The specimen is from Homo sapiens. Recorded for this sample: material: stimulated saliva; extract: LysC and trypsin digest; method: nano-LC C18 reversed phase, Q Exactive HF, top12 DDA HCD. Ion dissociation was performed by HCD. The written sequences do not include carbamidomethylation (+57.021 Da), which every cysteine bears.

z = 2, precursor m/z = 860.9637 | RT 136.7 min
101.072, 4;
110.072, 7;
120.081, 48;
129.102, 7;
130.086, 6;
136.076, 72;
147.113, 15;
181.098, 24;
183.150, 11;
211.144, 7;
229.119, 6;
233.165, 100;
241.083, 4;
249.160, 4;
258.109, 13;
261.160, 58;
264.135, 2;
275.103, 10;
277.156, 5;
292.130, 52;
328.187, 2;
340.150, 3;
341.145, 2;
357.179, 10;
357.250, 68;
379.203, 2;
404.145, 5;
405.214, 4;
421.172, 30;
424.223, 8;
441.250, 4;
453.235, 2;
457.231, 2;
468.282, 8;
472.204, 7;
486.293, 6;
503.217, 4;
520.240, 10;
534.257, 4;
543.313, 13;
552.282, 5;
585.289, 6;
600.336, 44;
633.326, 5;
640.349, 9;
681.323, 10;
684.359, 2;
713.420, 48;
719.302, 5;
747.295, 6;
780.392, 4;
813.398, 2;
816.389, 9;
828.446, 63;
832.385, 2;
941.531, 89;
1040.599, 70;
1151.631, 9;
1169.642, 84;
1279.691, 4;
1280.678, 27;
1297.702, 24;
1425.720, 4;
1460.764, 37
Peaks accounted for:
m/z 101.072: Imm-Q
m/z 120.081: Imm-F
m/z 129.102: y1-18
m/z 130.086: y1-17
m/z 136.076: Imm-Y
m/z 147.113: y1
m/z 183.150: int(PI-28)
m/z 211.144: int(PI)
m/z 229.119: int(EV)
m/z 233.165: a2
m/z 249.160: int(IY-28)
m/z 258.109: int(QE)
m/z 261.160: b2
m/z 264.135: int(YQ-28)
m/z 277.156: int(IY)
m/z 292.130: int(YQ)
m/z 328.187: int(VID)
m/z 341.145: int(GGEP)
m/z 357.179: int(QEV)
m/z 357.250: y3
m/z 405.214: int(IYQ)
m/z 421.172: int(YQE)
m/z 424.223: b3
m/z 457.231: int(EVID)
m/z 468.282: y4-18
m/z 486.293: y4
m/z 520.240: int(YQEV)
m/z 534.257: int(IYQE)
m/z 543.313: y5
m/z 552.282: b4
m/z 600.336: y6
m/z 640.349: y12-18^2
m/z 681.323: b5
m/z 713.420: y7
m/z 780.392: b6
m/z 828.446: y8
m/z 941.531: y9
m/z 1040.599: y10
m/z 1151.631: y11-18
m/z 1169.642: y11
m/z 1279.691: y12-18
m/z 1280.678: y12-17
m/z 1297.702: y12
m/z 1460.764: y13
Assignment: FIYQEVIDLGGEPIK, 99%
Calculated monoisotopic mass: 1719.9083 Da | Mass error: +2.6 ppm | Share of listed intensity explained: 91% | Bonds covered: 12 of 14 | Residues the ladder does not order: F1-I2, P13-I14